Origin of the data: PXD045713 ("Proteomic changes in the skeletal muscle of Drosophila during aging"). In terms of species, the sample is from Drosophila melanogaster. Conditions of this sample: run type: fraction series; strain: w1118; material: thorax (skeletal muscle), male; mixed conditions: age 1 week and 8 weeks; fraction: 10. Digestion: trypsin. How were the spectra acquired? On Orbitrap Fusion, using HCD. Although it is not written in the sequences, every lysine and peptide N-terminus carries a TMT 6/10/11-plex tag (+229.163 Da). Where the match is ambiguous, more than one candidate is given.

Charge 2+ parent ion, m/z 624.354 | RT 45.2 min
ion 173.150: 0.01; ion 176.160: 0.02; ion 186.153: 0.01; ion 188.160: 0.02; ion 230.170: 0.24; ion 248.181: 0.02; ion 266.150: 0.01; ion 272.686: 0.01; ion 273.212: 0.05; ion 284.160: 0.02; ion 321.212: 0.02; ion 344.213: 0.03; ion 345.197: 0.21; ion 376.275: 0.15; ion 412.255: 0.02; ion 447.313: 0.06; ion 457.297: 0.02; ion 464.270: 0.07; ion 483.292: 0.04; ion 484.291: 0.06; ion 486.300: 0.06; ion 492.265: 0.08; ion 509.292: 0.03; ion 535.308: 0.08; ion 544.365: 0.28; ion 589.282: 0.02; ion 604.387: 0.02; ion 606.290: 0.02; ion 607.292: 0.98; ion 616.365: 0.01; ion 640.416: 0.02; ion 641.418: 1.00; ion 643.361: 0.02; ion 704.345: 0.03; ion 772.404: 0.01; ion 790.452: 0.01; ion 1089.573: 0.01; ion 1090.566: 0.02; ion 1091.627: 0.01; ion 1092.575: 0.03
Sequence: DFDPPAK [very high]
Chemical formula: C52[13C]8H92N10[15N]2O16 | Calculated monoisotopic mass: 1246.6963 Da | Explained intensity: 82% | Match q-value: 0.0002 | Protein match: Angiotensin-converting enzyme-related protein (Acer, Q9VLJ6) | Protein's organism: Drosophila melanogaster | Observed mass: 1246.693 Da | Stretches of unproven order: none
Assignments: 230.17 -> cleaved tag; 266.15 -> int PPA; 321.21 -> y(4)++; 345.20 -> b(1); 376.28 -> y(1); 447.31 -> y(2); 464.27 -> a(2); 492.27 -> b(2); 544.37 -> y(3); 589.28 -> b(3)-H2O; 607.29 -> b(3); 641.42 -> y(4); 704.35 -> b(4)
Likely interfering peptide: NLADEVK/2 at m/z 623.87, with 457.30 -> b(2); 604.39 -> y(3); 643.36 -> b(4); 772.40 -> b(5); 790.45 -> y(5)